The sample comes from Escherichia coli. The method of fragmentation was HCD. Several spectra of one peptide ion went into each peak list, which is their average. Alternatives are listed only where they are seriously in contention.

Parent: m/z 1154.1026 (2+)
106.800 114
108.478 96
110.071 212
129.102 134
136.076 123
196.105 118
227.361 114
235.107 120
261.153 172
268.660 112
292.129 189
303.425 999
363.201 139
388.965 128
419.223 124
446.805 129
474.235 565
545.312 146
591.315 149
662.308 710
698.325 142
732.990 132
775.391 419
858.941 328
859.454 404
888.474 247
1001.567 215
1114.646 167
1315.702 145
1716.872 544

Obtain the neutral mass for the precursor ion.
2306.191 Da; that is (m/z − 1.00728) times 2.

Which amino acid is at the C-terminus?
It is lysine (K).

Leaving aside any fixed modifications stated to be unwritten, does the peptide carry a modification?
Yes, the following: oxidation to kynurenine on W8.

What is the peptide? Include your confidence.
1. AYGVSLPW[Trp->Kynurenin]NNSLLIIGGESAGGK	almost certain

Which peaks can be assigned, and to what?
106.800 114 ?
108.478 96 ?
110.071 212 ?
129.102 134 y1-H2O
136.076 123 Imm-Y
196.105 118 ?
227.361 114 ?
235.107 120 b2
261.153 172 y3
268.660 112 ?
292.129 189 b3
303.425 999 ?
363.201 139 ?
388.965 128 ?
419.223 124 y5
446.805 129 ?
474.235 565 ?
545.312 146 ?
591.315 149 b6
662.308 710 y8
698.325 142 ?
732.990 132 ?
775.391 419 y9
858.941 328 y17++
859.454 404 y17++ M+1
888.474 247 y10
1001.567 215 y11
1114.646 167 y12
1315.702 145 y14
1716.872 544 y17

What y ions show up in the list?
y3, y5, y8, y9, y10, y11, y12, y14 and y17.